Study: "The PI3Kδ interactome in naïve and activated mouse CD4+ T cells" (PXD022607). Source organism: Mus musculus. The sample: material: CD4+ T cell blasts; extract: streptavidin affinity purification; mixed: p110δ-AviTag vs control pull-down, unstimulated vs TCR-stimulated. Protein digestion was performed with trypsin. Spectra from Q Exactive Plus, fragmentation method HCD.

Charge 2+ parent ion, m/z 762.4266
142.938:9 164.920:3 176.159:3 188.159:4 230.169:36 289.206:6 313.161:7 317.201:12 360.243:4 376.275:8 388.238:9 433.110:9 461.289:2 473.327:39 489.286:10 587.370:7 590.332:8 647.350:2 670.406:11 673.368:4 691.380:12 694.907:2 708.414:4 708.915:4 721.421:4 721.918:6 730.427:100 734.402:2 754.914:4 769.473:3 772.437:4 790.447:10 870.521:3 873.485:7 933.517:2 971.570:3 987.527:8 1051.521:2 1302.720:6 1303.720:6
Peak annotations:
ion	m/z
y1	376.275
y2	473.327
y3	587.370
y4	734.402
b1	317.201
b2	388.238
b3	489.286
b4	590.332
b5	691.380
b6	790.447
b8	1051.521
y4-CH4SO	670.406
y5-CH4SO	769.473
y6-CH4SO	870.521
y7-CH4SO	971.570
b5-H2O	673.368
b6-H2O	772.437
b7-CH4SO	873.485
b8-CH4SO	987.527
a1	289.206
a2	360.243
a3	461.289
precursor-CH4SO²⁺	730.427
tag ion	230.169
Hits: {"(+229.16)-SATTTVM(+15.99)NPK(+229.16)": "almost certain"}
Modifications: a TMT 6/10/11-plex tag on the N-terminus, oxidation on M7 and a TMT 6/10/11-plex tag on K10
Molecular formula: C59[13C]8H116N14[15N]2O21S
Calculated monoisotopic mass: 1522.8431 Da
Mass error: -2.9 ppm
Explained intensity: 81%
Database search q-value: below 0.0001
Protein: Integrin beta-2 (Itgb2, P11835)
Position in protein: 758-767
Observed mass: 1522.839 Da
Order not fixed by the main ion series: none